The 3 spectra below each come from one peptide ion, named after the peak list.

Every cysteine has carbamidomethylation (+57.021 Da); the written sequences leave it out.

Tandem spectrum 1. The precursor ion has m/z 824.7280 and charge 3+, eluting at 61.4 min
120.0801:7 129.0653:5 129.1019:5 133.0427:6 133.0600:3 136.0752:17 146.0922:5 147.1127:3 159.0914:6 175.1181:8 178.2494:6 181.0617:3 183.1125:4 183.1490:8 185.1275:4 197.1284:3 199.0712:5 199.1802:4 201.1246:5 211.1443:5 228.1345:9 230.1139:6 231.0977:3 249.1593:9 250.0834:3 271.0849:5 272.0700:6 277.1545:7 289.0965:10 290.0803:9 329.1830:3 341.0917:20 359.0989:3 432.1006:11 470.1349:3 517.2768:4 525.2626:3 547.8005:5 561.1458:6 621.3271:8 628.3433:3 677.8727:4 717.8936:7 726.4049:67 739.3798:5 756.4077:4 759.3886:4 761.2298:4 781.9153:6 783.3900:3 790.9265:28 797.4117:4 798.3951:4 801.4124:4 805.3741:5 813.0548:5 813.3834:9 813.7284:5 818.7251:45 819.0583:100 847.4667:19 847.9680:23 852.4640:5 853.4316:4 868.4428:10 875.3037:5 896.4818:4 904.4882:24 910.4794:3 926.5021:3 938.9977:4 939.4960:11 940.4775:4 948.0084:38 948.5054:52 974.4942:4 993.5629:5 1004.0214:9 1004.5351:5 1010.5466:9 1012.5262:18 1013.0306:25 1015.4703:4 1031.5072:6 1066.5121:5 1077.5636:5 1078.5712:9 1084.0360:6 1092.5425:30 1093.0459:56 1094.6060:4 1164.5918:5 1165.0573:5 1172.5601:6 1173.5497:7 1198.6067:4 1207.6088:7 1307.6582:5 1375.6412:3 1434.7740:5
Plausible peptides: {"QCCESNLEPLFSGYIETLRR": 0.99}
Fragment annotation: 819.0583 is precursor-17(3+), 726.4049 is y12(2+), 1093.0459 is y18(2+) M+1, 948.5054 is y16(2+) M+1, 818.7251 is precursor-18(3+), 948.0084 is y16(2+), 1092.5425 is y18(2+), 790.9265 is y13(2+), 1013.0306 is y17(2+) M+1, 904.4882 is y15(2+), 847.9680 is y14(2+) M+1, 847.4667 is y14(2+), 1012.5262 is y17(2+), 136.0752 is imm(Y), 939.4960 is y16-17(2+), 432.1006 is b3-17, 289.0965 is b2, 228.1345 is int. NL, 1004.0214 is y17-17(2+), 290.0803 is int. CE, 249.1593 is int. YI-28, 175.1181 is y1, 183.1490 is int. PL-28, 717.8936 is y12-17(2+), 120.0801 is imm(F), 277.1545 is int. YI, 1084.0360 is y18-17(2+), 272.0700 is b2-17, 781.9153 is y13-18(2+), 1172.5601 is y19(2+), 133.0427 is imm(C(cam)), 561.1458 is b4-17, 875.3037 is b7-17, 1077.5636 is y9-17, 211.1443 is int. PL, 271.0849 is b2-18, 1434.7740 is y12-17, 547.8005 is y9(2+), 677.8727 is y11(2+), 938.9977 is y16-18(2+), 761.2298 is b6-18, 1094.6060 is y9, 329.1830 is y5-17(2+), 231.0977 is int. ET

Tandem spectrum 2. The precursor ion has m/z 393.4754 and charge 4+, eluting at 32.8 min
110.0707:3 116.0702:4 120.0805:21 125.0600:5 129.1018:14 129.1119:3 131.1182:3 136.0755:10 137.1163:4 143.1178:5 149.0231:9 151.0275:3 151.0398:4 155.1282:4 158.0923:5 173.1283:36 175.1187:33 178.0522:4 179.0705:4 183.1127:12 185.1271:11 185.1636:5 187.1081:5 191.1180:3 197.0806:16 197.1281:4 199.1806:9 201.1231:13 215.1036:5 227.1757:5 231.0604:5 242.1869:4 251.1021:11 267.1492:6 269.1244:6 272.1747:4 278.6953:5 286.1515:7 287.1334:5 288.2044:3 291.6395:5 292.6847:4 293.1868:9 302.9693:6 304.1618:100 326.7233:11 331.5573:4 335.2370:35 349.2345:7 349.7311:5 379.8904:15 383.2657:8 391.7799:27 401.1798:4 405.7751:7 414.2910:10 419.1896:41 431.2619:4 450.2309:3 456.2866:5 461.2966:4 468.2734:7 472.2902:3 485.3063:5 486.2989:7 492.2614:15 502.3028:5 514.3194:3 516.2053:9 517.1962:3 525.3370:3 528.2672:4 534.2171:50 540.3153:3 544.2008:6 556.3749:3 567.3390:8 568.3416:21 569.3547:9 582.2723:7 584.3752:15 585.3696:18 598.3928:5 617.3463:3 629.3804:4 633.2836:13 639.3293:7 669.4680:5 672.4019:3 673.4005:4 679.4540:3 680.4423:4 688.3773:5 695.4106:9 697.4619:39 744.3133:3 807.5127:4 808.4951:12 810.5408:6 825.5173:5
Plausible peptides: {"KLKDVLLQVDDER": 0.99}
Protein's organism: Homo sapiens
Fragment annotation: 304.1618 is y2, 534.2171 is y4, 419.1896 is y3, 697.4619 is b6, 175.1187 is y1, 568.3416 is b10-17(2+), 584.3752 is b5, 633.2836 is y5, 516.2053 is y4-18, 199.1806 is int. LL-28, 405.7751 is b7(2+), 349.2345 is b6(2+), 286.1515 is y2-18, 810.5408 is b7, 485.3063 is b4, 227.1757 is int. LL, 215.1036 is int. DV, 287.1334 is y2-17, 187.1081 is int. DV-28, 158.0923 is y1-17, 231.0604 is int. DD, 669.4680 is a6, 680.4423 is b6-17, 242.1869 is b2, 461.2966 is b8-17(2+), 401.1798 is y3-18, 517.1962 is y4-17, 679.4540 is b6-18, 129.1119 is imm(R), 744.3133 is y6-17

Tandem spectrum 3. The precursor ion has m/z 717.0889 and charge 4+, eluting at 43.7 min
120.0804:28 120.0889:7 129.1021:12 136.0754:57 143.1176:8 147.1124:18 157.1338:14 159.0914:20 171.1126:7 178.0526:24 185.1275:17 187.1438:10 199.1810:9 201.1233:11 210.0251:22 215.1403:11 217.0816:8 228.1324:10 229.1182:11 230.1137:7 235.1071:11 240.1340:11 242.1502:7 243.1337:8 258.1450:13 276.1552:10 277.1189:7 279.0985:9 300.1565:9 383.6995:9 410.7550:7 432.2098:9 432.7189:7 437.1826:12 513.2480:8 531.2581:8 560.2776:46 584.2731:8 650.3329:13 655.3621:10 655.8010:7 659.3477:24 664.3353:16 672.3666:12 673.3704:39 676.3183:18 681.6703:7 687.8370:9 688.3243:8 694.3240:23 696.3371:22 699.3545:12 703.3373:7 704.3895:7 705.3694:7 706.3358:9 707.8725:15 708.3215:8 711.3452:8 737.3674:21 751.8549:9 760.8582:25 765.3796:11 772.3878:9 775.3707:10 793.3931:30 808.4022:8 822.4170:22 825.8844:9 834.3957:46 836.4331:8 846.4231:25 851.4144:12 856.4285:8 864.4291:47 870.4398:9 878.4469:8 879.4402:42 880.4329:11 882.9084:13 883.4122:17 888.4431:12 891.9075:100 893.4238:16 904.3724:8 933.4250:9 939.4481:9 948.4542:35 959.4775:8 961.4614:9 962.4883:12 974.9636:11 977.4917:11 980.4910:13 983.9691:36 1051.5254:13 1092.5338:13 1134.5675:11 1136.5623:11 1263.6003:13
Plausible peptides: {"EKLCYVALDFEQEMAMVASSSSLEK": 0.90}
Protein's organism: Homo sapiens
Fragment annotation: 136.0754 is imm(Y), 864.4291 is b7, 793.3931 is b6, 120.0804 is imm(F), 846.4231 is b7-18, 694.3240 is b5, 737.3674 is y7, 147.1124 is y1, 676.3183 is b5-18, 1092.5338 is b9, 650.3329 is y6, 258.1450 is b2, 437.1826 is int. LCY, 129.1021 is y1-18, 240.1340 is b2-18, 276.1552 is y2, 775.3707 is b6-18, 300.1565 is int. ALD, 808.4022 is y8, 836.4331 is a7, 513.2480 is b4-18, 531.2581 is b4, 432.7189 is b7(2+)

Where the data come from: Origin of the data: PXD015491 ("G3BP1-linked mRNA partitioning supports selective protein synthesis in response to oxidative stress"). The material is from Homo sapiens. The proteins had been digested by trypsin. The instrument in this experiment was Orbitrap Fusion Lumos; ions were fragmented by HCD.